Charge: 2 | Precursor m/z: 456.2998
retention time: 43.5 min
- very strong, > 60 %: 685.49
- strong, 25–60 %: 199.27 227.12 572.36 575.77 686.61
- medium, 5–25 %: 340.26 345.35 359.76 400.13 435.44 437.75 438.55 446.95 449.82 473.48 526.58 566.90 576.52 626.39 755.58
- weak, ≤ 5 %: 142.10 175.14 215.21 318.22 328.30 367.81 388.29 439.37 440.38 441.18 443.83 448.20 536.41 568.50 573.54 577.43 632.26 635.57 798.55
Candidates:
- ILLVQPTK, probability 98%
PTMs: none | Monoisotopic mass: 910.5852 Da | Precursor mass error: -0.1 ppm | Cleavages seen: 5 of 7 | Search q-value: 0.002 | Organism: Mus musculus | Peptide ends: one end was not made by the enzyme | Stretches of unproven order: P6-K8
Assignments: {"y6": 685.49, "b2": 227.12, "a2": 199.27, "y6 13C": 686.61, "y5": 572.36, "b3": 340.26, "y7++": 400.13, "y4": 473.48, "y3": 345.35, "y5 13C": 573.54, "y3-NH3": 328.30, "y7": 798.55}

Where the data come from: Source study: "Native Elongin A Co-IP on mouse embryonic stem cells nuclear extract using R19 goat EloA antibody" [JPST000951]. The biological material was derived from Mus musculus. Co-immunoprecipitation mass spectrometry was used to identify proteins associated with native Elongin A in mouse embryonic stem cell nuclear extract. Pull-downs with an anti-Elongin A antibody from wild-type cells were compared with the same pull-down from Elongin A null cells as a negative control, and each pull-down was cut into 5 gel sections. The sample: strain: embryonic stem cells; material: nuclear extract; genotype: wild type; treatment: anti-Elongin A antibody pull-down; extract: co-immunoprecipitation, in-gel trypsin digest. Digested with trypsin. Acquisition: CID on LTQ Orbitrap Velos. Fragment masses are of low resolution, good to about 0.5 m/z.